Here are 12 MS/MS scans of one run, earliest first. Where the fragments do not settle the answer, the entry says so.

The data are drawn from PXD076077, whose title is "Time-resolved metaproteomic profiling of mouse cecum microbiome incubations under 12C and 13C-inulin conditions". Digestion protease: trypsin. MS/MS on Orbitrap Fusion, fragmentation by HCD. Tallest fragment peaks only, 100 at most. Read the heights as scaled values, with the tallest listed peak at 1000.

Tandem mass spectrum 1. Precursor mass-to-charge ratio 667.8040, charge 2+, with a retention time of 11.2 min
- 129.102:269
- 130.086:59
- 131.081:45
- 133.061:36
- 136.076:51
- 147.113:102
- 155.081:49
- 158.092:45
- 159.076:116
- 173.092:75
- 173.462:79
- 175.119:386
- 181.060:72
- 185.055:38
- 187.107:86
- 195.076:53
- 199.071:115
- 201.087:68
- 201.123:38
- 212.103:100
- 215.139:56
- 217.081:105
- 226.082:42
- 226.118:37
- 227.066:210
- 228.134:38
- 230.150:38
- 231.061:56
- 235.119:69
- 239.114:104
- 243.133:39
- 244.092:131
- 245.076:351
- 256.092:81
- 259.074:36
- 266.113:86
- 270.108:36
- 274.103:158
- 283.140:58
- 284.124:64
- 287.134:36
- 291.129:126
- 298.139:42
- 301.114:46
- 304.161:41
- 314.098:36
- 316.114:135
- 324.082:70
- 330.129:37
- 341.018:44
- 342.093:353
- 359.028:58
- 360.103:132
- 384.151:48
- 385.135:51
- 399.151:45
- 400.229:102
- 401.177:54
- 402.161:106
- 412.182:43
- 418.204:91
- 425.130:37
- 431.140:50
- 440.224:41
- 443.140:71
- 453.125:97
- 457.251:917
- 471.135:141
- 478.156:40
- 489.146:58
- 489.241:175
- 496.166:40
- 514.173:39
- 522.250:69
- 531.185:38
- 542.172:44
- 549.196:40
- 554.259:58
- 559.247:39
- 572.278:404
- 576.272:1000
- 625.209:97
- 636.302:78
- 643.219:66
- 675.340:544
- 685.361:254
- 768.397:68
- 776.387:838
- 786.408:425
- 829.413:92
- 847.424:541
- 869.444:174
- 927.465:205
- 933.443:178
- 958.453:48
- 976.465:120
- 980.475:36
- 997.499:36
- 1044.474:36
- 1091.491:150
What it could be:
* TGDQM(+15.99)TLDGPQR [99%]
PTMs: oxidation on M5
Matched intensity: 31%
Bond coverage: 9 of 11
Termini: one end was not made by the enzyme
Marked peaks: 131.08 [a2]; 158.09 [y1-NH3]; 159.08 [b2]; 175.12 [y1]; 256.09 [b3-H2O]; 270.11 [int DGP]; 274.10 [b3]; 283.14 [int GPQ]; 301.11 [int GDQ]; 384.15 [b4-H2O]; 385.14 [b4-NH3]; 400.23 [y3]; 402.16 [b4]; 440.22 [y4-NH3]; 457.25 [y4]; 522.25 [y9-H2O²⁺]; 531.19 [b5-H2O]; 549.20 [b5]; 572.28 [y5]; 685.36 [y6]; 768.40 [y7-H2O]; 786.41 [y7]; 869.44 [y8-CH4SO]; 933.44 [y8]; 997.50 [y9-CH4SO]; 1044.47 [y9-NH3]

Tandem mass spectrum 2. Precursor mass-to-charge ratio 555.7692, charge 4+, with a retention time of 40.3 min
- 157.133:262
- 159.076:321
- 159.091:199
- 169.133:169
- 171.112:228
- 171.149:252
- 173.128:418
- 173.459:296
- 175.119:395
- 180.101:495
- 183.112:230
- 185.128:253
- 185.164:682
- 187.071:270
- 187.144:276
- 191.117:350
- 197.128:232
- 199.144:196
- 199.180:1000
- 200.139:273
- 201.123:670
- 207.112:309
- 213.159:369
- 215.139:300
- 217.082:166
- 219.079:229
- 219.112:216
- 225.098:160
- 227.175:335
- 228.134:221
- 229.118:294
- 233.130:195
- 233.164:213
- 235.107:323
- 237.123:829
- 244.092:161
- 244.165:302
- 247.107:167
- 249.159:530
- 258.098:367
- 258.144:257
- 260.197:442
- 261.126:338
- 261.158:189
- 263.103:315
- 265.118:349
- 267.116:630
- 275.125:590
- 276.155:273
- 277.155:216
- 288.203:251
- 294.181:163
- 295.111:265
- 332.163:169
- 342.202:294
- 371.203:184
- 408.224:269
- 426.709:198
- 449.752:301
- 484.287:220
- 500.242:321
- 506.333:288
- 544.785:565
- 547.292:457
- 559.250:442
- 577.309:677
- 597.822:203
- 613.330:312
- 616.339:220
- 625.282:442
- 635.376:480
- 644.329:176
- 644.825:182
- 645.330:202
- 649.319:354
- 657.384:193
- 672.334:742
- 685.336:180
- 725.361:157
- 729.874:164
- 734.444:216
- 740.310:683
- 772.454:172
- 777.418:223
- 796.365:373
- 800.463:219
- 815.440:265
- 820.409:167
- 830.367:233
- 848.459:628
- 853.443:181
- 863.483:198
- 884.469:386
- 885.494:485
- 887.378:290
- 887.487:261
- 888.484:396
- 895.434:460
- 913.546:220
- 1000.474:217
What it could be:
* HHPELTHFLFC(+57.02)GEELSHK isolated at M+2 [60%]
Marked peaks: 275.13 [b2]; 371.20 [y3]; 426.71 [b7²⁺]; 484.29 [y4]; 500.24 [b8²⁺]; 613.33 [y5]

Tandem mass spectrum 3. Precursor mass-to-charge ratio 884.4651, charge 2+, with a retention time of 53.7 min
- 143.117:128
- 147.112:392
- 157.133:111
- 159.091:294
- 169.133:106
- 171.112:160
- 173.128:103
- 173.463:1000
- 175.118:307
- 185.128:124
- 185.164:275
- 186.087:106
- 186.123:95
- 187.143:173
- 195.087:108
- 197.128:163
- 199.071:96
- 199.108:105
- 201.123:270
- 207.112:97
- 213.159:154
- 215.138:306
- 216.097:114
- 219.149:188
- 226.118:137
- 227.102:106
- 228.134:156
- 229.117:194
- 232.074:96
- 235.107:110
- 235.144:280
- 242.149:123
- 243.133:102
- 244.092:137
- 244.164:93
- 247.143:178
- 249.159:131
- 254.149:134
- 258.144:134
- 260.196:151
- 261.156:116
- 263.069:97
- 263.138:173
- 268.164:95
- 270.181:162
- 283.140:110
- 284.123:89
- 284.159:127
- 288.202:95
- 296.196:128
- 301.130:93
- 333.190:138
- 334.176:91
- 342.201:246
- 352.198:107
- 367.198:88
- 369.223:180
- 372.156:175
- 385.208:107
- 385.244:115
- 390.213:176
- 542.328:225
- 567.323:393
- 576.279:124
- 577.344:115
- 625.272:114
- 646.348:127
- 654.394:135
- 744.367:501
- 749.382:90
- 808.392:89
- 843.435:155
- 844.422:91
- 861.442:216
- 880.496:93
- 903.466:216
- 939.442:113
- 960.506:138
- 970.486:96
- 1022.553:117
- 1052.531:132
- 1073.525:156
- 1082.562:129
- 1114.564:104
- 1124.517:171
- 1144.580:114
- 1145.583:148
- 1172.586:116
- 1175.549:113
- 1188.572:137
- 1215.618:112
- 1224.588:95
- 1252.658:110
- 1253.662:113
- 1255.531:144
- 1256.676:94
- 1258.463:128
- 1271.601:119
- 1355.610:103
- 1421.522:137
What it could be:
* VGIIGHMDVVPAGEGWK isolated at M+3 [90%]
PTMs: none
Matched intensity: 14%
Bond coverage: 8 of 16
Marked peaks: 147.11 [y1]; 159.09 [Imm-W]; 270.18 [b3]; 333.19 [y2]; 390.21 [y3]; 576.28 [y5]; 577.34 [b6]; 744.37 [y7]; 843.44 [y8]; 1188.57 [y11]

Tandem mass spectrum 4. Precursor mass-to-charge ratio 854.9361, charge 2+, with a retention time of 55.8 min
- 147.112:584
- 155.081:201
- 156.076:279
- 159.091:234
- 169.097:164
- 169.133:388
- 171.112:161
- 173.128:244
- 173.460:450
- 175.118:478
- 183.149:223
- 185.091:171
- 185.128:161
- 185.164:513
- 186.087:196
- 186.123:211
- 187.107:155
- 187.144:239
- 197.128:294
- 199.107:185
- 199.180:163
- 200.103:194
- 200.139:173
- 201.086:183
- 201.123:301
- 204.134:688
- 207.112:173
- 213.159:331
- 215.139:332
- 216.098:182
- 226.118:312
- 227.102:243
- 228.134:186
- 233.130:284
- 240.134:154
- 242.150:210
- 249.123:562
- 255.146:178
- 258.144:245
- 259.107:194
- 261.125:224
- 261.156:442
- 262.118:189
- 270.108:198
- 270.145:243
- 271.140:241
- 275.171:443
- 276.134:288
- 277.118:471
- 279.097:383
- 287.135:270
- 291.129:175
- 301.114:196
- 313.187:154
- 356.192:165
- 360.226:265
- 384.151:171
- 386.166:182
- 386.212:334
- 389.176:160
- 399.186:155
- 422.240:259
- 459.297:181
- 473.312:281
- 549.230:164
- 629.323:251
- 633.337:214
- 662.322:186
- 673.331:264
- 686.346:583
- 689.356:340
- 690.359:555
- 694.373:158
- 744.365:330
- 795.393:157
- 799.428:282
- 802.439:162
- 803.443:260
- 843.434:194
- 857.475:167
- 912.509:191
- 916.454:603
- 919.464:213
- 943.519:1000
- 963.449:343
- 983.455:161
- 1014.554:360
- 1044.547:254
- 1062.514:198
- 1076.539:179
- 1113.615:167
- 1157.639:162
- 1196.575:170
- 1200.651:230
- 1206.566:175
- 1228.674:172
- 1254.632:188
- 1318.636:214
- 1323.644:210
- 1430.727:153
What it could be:
* YDAQALKPFSYFAGK isolated at M+3 [99%]
PTMs: none
Matched intensity: 16%
Bond coverage: 9 of 14
Marked peaks: 147.11 [y1]; 186.12 [y2-H2O]; 187.11 [y2-NH3]; 204.13 [y2]; 258.14 [y3-NH3]; 275.17 [y3]; 279.10 [b2]; 422.24 [y4]; 549.23 [b5]; 916.45 [y8]; 1044.55 [y9]; 1157.64 [y10]; 1228.67 [y11]

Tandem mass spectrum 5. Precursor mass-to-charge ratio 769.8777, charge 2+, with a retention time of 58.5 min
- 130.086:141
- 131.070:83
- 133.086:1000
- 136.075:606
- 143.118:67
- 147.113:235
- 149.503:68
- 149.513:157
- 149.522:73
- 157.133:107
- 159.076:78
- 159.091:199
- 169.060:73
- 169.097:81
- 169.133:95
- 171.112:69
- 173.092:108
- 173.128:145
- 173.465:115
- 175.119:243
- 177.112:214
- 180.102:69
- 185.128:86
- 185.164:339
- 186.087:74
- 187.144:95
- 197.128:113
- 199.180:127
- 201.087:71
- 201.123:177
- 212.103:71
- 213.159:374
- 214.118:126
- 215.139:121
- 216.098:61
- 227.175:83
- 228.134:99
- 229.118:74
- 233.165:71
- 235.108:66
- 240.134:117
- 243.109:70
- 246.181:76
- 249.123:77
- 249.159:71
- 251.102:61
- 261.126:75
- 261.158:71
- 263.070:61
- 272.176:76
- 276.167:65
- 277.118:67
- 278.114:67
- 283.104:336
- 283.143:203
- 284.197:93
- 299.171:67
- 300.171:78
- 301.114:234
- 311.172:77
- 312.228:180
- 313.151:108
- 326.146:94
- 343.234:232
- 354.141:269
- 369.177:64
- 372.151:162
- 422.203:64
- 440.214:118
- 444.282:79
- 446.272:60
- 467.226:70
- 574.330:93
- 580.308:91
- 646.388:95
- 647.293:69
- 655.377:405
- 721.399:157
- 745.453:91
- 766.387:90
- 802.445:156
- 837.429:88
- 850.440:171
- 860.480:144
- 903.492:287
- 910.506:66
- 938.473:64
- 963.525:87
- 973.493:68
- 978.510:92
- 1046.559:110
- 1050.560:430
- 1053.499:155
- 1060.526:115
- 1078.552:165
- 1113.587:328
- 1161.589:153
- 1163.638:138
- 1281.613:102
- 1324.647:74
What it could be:
* FYM(+15.99)DLEFGTAGLR isolated at M+3 [80%]
Marked peaks: 136.08 [Imm-Y]; 175.12 [y1]; 283.14 [a2]; 574.33 [y6]; 721.40 [y7]; 850.44 [y8]; 963.53 [y9]; 1078.55 [y10]; 1161.59 [y11-CH4SO]; 1324.65 [y12-CH4SO]

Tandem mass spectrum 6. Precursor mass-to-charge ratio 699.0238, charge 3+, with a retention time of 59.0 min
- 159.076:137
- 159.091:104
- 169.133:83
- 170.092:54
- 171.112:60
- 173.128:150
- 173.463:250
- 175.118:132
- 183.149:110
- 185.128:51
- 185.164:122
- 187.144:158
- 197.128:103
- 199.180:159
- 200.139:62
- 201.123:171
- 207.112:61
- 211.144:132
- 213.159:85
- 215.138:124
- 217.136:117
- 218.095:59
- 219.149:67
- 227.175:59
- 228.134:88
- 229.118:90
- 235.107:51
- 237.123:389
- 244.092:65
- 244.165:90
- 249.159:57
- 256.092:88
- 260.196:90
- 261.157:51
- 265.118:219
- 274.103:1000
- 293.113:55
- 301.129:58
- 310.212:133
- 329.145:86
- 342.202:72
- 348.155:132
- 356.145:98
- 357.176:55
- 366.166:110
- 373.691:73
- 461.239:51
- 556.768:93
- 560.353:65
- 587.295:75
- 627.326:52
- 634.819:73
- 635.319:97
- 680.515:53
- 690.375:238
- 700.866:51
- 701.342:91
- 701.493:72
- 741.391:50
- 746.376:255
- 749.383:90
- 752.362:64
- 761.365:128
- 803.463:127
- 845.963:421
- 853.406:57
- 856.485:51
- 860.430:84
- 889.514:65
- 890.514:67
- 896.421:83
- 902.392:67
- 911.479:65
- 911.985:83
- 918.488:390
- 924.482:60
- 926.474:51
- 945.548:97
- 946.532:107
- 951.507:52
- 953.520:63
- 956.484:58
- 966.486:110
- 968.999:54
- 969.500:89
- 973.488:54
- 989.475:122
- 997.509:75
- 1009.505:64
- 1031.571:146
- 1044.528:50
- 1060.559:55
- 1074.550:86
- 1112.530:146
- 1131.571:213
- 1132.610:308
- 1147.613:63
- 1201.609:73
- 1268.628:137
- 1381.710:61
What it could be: unidentified

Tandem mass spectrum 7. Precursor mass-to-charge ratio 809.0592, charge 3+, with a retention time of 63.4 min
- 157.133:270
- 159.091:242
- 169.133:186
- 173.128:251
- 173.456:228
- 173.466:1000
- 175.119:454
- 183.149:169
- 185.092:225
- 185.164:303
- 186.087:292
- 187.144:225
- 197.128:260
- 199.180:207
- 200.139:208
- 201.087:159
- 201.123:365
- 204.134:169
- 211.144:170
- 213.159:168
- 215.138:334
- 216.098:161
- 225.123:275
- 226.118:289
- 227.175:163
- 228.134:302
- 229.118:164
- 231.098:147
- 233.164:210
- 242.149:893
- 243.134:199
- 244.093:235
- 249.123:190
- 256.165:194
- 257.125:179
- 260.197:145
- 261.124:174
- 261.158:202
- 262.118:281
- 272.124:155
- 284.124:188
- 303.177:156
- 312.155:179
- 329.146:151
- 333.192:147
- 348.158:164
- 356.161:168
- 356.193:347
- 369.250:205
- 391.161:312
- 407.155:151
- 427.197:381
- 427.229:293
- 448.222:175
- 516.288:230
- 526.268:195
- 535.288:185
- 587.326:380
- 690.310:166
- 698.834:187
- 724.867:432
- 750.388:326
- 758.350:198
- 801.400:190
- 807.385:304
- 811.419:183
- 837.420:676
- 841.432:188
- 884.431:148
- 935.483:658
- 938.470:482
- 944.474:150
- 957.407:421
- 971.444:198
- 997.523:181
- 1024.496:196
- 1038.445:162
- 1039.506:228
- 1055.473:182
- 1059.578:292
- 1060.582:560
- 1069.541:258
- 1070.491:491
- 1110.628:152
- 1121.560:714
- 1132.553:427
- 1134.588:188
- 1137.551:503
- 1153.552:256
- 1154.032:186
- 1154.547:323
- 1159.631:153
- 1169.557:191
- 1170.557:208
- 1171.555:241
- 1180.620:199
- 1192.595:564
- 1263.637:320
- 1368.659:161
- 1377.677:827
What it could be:
* AGYDTTVM(+15.99)TVITNTTSYANVQR isolated at M+3 [90%]
PTMs: oxidation on M8
Matched intensity: 15%
Bond coverage: 11 of 21
Marked peaks: 175.12 [y1]; 303.18 [y2]; 407.16 [b4]; 516.29 [y4]; 587.33 [y5]; 690.31 [b7-H2O]; 750.39 [y6]; 837.42 [y7]; 938.47 [y8]; 1039.51 [y9]; 1055.47 [b10]; 1153.55 [y10]; 1154.55 [y10 isotope]

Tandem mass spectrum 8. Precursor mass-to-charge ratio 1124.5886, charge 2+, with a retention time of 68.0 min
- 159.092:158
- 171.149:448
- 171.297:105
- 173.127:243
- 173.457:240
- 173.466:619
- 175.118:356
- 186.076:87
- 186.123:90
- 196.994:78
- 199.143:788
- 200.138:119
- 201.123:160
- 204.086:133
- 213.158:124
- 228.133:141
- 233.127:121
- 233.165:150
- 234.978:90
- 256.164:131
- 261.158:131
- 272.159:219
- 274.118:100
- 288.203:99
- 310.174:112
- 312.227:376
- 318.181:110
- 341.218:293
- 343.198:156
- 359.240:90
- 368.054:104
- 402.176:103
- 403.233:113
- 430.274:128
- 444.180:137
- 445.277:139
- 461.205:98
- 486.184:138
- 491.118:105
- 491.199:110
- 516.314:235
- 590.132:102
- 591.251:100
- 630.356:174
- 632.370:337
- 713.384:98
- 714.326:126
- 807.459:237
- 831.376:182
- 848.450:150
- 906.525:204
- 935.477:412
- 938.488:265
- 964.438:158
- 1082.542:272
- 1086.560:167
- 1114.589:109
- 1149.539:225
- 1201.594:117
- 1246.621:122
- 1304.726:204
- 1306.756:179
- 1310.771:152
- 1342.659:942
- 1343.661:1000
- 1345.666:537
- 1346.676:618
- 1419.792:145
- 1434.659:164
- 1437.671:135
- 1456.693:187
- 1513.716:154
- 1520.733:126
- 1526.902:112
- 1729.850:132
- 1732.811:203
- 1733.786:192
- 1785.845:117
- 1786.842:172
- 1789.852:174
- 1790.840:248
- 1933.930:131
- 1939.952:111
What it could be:
* IVIFAGGTGSPYFSTDTTAALR isolated at M+3 [90%]
PTMs: none
Matched intensity: 23%
Bond coverage: 10 of 21
Marked peaks: 175.12 [y1]; 213.16 [b2]; 288.20 [y2]; 359.24 [y3]; 430.27 [y4]; 632.37 [y6]; 848.45 [y8]; 935.48 [y9]; 1082.54 [y10]; 1342.66 [y12]; 1343.66 [y12 isotope]; 1939.95 [b20-H2O]

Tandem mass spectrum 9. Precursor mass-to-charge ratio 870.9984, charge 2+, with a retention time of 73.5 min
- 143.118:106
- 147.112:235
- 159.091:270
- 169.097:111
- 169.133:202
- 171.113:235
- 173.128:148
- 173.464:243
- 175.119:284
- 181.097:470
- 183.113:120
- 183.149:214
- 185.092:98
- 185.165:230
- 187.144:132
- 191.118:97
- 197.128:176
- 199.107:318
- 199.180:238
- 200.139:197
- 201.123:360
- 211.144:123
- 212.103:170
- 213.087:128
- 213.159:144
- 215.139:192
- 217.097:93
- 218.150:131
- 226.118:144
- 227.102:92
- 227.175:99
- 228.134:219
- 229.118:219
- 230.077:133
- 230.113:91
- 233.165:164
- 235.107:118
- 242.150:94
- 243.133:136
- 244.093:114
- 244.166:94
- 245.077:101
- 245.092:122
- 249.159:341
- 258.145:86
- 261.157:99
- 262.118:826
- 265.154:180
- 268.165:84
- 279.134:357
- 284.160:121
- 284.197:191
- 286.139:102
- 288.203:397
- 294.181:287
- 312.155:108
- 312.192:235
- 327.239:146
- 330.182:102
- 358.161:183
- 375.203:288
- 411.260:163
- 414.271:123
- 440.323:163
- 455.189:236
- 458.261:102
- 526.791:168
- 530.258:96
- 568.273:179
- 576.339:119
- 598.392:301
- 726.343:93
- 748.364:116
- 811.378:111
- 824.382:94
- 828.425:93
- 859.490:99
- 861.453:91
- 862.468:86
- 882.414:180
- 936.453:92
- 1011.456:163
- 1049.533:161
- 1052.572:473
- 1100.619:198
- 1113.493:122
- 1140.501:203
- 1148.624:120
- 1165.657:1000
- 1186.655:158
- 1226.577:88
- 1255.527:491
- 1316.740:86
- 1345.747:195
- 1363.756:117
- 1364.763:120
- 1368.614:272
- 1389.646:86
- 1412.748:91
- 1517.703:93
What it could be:
* KVVISAPAGNDLPTIVF [90%]
PTMs: none
Matched intensity: 17%
Bond coverage: 7 of 16
Termini: one end was not made by the enzyme
Marked peaks: 211.14 [b2-NH3]; 265.15 [y2]; 327.24 [b3]; 440.32 [b4]; 526.79 [b11²⁺]; 576.34 [y5]; 598.39 [b6]; 1052.57 [b11]; 1148.62 [b12-NH3]; 1165.66 [b12]; 1345.75 [b14-H2O]; 1363.76 [b14]; 1364.76 [b14 isotope]

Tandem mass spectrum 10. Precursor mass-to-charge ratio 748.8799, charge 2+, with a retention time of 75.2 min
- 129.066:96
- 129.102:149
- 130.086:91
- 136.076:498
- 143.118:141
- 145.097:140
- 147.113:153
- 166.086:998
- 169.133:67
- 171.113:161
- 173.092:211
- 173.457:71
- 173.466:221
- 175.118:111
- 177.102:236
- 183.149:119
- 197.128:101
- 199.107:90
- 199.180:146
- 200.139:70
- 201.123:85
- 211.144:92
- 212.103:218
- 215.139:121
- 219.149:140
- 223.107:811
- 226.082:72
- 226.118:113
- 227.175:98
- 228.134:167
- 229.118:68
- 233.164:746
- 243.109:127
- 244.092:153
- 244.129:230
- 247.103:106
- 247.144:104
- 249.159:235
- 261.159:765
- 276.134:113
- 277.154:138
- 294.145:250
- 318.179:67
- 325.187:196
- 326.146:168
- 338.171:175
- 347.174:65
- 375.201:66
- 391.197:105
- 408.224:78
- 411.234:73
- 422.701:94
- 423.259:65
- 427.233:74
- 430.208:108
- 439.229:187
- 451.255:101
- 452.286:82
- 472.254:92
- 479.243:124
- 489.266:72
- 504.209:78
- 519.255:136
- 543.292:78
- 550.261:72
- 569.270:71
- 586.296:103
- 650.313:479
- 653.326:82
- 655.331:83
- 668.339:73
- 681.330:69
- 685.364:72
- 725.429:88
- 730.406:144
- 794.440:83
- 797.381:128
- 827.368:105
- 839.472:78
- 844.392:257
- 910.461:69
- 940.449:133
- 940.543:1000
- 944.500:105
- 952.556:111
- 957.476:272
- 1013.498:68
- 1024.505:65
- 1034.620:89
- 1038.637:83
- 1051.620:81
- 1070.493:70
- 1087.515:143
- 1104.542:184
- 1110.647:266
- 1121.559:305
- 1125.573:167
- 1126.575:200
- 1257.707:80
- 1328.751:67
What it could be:
* LYNQPNNLFVAGF [99%]
PTMs: none
Matched intensity: 31%
Bond coverage: 9 of 12
Termini: one end was not made by the enzyme
Marked peaks: 136.08 [Imm-Y]; 166.09 [y1]; 223.11 [y2]; 228.13 [int VAG]; 249.16 [a2]; 276.13 [y3-H2O]; 277.15 [b2]; 294.15 [y3]; 318.18 [int FVA]; 326.15 [int PNN]; 375.20 [y4-H2O]; 391.20 [b3]; 439.23 [int PNNL]; 519.26 [b4]; 586.30 [int PNNLF]; 685.36 [int PNNLFV]; 827.37 [b7-NH3]; 844.39 [b7]; 940.45 [b8-NH3]; 957.48 [b8]; 1087.52 [b9-NH3]; 1104.54 [b9]

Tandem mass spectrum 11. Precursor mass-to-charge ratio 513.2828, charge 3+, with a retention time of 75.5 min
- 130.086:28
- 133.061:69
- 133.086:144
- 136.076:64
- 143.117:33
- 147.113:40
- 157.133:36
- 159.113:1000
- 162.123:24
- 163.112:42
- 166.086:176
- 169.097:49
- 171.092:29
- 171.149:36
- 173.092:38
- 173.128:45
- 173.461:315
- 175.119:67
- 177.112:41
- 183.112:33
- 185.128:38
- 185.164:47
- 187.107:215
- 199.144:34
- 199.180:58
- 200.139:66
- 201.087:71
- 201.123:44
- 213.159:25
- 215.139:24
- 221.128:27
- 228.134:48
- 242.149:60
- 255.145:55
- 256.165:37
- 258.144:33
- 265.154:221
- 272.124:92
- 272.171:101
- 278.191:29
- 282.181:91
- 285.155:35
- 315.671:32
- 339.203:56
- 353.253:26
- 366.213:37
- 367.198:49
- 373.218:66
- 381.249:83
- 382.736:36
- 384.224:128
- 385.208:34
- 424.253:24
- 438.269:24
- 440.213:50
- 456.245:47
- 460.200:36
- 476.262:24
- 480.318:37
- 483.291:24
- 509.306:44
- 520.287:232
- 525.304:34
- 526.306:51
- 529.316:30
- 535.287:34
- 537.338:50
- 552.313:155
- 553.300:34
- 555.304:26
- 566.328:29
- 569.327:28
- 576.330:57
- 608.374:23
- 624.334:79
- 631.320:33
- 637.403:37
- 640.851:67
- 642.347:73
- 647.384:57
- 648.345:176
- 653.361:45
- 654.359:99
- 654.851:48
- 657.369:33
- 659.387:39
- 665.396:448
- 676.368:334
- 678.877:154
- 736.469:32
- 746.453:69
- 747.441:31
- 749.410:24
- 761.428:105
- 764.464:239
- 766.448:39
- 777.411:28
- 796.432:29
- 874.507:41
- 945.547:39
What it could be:
* SVAEALAILQFTPR + a sodium ion in place of a proton (+21.982 Da) (site open) [90%]
Marked peaks: 159.11 [a2]; 169.10 [b2-H2O]; 175.12 [y1]; 187.11 [b2]; 255.15 [y2-NH3]; 256.17 [int ALA]; 258.14 [b3]; 272.17 [y2]; 315.67 [y5-H2O²⁺]; 373.22 [y3]; 520.29 [y4]; 631.32 [y5-NH3]; 640.85 [y11²⁺]; 648.35 [y5]; 676.37 [y12²⁺]; 749.41 [a8]; 761.43 [y6]; 777.41 [b8]; 874.51 [y7]; 945.55 [y8]

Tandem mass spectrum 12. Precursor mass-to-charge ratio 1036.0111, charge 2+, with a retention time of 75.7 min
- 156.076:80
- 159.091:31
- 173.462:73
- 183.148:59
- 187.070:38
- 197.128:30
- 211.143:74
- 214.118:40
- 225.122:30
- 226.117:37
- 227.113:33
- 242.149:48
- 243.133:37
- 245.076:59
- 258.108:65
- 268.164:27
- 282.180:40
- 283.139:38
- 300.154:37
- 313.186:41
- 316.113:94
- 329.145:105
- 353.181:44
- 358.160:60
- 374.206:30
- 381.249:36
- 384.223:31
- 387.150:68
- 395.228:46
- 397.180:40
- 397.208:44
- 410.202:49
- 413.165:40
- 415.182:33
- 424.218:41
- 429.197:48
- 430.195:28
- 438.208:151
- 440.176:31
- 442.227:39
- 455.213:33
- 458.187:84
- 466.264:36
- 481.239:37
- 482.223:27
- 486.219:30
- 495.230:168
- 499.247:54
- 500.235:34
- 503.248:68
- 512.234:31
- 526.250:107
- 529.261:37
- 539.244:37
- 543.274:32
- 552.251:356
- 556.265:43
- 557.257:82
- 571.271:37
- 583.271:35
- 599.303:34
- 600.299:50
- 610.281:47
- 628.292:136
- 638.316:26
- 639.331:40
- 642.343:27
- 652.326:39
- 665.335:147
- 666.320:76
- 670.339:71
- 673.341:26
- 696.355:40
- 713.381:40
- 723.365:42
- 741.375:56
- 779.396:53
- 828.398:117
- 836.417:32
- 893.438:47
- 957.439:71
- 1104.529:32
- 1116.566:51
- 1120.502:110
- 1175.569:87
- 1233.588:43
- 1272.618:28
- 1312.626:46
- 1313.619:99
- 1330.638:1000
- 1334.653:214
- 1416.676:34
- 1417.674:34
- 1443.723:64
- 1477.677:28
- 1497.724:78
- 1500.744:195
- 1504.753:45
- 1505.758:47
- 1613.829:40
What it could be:
* AAADELGLPLYEYLGGPNAH [99%]
PTMs: none
Matched intensity: 64%
Bond coverage: 16 of 19
Termini: one end was not made by the enzyme
Marked peaks: 156.08 [y1]; 183.15 [int LP-CO]; 187.07 [int AD]; 211.14 [int LP]; 214.12 [b3]; 225.12 [int EL-H2O]; 227.11 [y2]; 243.13 [int EL]; 245.08 [int DE]; 258.11 [int AAD]; 268.16 [int GLP]; 283.14 [int PNA]; 300.15 [int ELG]; 316.11 [int ADE]; 329.15 [b4]; 358.16 [int DEL]; 374.21 [int PLY]; 381.25 [int LGLP]; 387.15 [int AADE]; 415.18 [int DELG]; 429.20 [int ADEL]; 430.20 [a5]; 438.21 [y4]; 440.18 [b5-H2O]; 458.19 [b5]; 495.23 [y5]; 503.25 [int PLYE]; 543.27 [a6]; 552.25 [y6]; 571.27 [b6]; 600.30 [a7]; 610.28 [b7-H2O]; 628.29 [b7]; 665.34 [y7]; 713.38 [a8]; 723.37 [b8-H2O]; 741.38 [b8]; 779.40 [int PLYEYL]; 828.40 [y8]; 957.44 [y9]; 1120.50 [y10]; 1233.59 [y11]; 1312.63 [y12-H2O]; 1313.62 [y12-NH3]; 1330.64 [y12]; 1443.72 [y13]; 1500.74 [y14]; 1613.83 [y15]